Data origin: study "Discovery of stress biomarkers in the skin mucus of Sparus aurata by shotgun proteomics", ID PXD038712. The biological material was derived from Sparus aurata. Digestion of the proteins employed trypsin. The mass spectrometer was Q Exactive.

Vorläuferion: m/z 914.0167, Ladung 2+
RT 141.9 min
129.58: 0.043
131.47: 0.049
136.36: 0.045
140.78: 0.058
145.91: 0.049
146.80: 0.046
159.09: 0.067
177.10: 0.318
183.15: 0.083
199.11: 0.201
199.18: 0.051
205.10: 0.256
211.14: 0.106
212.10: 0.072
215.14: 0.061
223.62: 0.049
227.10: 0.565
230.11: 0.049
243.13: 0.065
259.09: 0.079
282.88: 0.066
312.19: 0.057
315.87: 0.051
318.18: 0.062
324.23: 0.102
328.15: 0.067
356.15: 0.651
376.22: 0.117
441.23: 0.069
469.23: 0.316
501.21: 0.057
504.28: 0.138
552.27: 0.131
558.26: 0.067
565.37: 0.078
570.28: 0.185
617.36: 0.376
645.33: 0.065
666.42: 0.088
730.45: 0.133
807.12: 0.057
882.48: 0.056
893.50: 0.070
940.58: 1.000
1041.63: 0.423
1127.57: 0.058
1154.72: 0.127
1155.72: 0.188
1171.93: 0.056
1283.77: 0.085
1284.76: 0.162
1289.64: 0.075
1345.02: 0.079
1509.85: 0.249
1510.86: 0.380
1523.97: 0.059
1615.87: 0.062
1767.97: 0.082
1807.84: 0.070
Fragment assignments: 376.22 y3 +TQK; 504.28 y4 +Q; 617.36 y5 +L; 730.45 y6 +I; 940.58 y8 +PL; 1041.63 y9 +T; 1154.72 y10 +L; 1509.85 y13 +PEE; 205.10 b2 +GF; 318.18 b3 +L; 177.10 a2; 312.19 internal LTP; 324.23 internal PLI; 356.15 internal PEE; 441.23 internal ELTP; 469.23 internal LPEE; 565.37 internal PLILQ; 570.28 internal PEELT; 666.42 internal PLILQT; 1510.86 y13 M+1
Interpretation: GFLPEELTPLILQTQK (99%)
PTMs: none | Molecular formula: C85H139N19O25 | Error: -0.1 ppm | Share of listed intensity explained: 60% | Source protein: Electron transfer flavoprotein subunit alpha, mitochondrial (ETFA, A0A671XRW6) | Residues: 146-161 | Protein's organism: Sparus aurata | Neutral mass: 1826.019 Da